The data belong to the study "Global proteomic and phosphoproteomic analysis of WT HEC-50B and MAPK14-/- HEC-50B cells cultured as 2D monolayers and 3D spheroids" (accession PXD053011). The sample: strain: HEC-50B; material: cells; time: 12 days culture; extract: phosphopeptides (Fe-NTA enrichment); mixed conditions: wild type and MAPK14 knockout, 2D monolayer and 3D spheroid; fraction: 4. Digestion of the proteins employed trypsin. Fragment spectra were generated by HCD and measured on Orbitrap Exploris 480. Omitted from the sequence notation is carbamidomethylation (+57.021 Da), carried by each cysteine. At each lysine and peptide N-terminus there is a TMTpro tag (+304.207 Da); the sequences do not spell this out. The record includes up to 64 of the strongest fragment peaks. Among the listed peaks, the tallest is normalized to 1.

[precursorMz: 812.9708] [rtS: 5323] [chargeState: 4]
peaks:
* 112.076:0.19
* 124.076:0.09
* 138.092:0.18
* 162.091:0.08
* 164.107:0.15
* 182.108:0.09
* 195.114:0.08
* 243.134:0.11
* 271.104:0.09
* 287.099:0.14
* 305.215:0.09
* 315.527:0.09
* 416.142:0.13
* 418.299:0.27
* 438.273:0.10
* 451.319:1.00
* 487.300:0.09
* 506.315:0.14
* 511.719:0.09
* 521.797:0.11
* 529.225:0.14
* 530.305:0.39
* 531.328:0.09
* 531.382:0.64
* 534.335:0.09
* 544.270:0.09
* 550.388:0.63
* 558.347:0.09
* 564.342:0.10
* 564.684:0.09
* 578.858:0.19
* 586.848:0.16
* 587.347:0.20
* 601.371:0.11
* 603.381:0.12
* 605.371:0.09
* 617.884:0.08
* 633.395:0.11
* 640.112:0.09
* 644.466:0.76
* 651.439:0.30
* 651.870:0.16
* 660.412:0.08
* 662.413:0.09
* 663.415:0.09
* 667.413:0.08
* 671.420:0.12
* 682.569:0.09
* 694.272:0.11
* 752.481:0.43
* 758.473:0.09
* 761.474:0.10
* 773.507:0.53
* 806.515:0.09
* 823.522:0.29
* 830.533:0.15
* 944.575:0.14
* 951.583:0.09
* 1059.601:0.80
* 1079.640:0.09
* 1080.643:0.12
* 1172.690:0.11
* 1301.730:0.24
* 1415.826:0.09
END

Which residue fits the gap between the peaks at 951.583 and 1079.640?
Observed difference: 128.057. Matching residue: glutamine (Q). Residue mass: 128.059.

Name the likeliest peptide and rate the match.
LILEGNDIELVSNSAALIQQATTVK
Reliability: 0.99
Other contenders: none found

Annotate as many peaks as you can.
int LE 243.134, int GND 287.099, intact tag 305.215, int EGND 416.142, b1 418.299, y1 451.319, b2 531.382, y2 550.388, b3 644.466, y3 651.439, y4 752.481, b4 773.507, y5 823.522, b5 830.533, b6 944.575, y6 951.583, b7 1059.601, y7 1079.640, y7 13C 1080.643, b8 1172.690, b9 1301.730

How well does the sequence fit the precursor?
That is an error of +0.5 ppm, since the calculated m/z is 812.9704.